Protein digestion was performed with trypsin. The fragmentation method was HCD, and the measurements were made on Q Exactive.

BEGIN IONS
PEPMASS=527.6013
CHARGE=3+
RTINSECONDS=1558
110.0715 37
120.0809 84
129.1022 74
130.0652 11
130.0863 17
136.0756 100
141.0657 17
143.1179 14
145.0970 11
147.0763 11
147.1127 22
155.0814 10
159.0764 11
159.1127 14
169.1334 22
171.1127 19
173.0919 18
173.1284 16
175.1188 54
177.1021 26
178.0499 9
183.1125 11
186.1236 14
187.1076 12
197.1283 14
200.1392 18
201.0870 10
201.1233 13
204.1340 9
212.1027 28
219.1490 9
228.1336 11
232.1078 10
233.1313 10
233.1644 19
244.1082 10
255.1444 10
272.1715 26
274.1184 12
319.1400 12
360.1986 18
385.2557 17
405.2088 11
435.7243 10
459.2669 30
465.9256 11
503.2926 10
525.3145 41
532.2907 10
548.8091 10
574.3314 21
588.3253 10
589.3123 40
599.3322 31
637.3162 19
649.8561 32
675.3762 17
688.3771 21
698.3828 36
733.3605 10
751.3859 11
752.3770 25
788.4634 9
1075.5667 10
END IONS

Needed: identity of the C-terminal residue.
The residue is arginine (R).

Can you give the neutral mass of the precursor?
Take the m/z, subtract 1.00728, multiply what remains by 3, and you get 1579.782 Da.

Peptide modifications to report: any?
Yes; oxidation on M11.

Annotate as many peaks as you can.
136.08,immonium Y
175.12,y1+
186.12,b2+
255.14,y2-NH3+
272.17,y2+
385.26,y3+
525.31,y5-CH4SO+
532.29,y4+
589.31,y5+
688.38,y6-CH4SO+
752.38,y6+

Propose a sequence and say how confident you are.
GKGWVTAEYGM[Oxidation]LPR
Posterior probability: 0.99